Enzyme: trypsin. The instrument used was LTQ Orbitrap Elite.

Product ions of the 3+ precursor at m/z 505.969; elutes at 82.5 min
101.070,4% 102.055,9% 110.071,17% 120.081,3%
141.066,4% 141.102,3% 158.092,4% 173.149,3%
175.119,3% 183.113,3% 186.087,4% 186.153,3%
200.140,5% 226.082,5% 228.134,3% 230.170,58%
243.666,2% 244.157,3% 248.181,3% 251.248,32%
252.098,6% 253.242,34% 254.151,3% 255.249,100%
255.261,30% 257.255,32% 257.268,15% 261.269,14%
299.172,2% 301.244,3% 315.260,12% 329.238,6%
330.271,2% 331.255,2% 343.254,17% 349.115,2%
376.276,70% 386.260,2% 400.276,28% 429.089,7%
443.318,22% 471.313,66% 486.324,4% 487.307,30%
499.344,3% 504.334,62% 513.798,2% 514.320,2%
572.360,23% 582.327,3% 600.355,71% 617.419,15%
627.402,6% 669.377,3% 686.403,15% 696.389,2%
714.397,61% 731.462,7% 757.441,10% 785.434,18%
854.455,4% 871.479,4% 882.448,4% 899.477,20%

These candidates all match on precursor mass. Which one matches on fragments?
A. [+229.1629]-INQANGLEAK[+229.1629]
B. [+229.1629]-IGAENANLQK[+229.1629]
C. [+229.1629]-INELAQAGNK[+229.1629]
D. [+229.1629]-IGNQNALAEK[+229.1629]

Answer: B ([+229.1629]-IGAENANLQK[+229.1629]).

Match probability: 0.99
Peak assignments:
mz,ion
600.355,b4
376.276,y1
471.313,b3
504.334,y2
714.397,b5
230.170,tag ion
487.307,y2-17
400.276,b2
572.360,a4
443.318,a3
899.477,b7
785.434,b6
343.254,b1
617.419,y3
686.403,a5
315.260,a1
757.441,a6
102.055,Imm-E
731.462,y4
200.140,int. NL-28
101.070,Imm-Q
186.087,int. NA
871.479,a7
882.448,b7-17
158.092,int. NA-28
486.324,y2-18
228.134,int. NL
244.157,y2-17^2
696.389,b5-18
299.172,int. ANL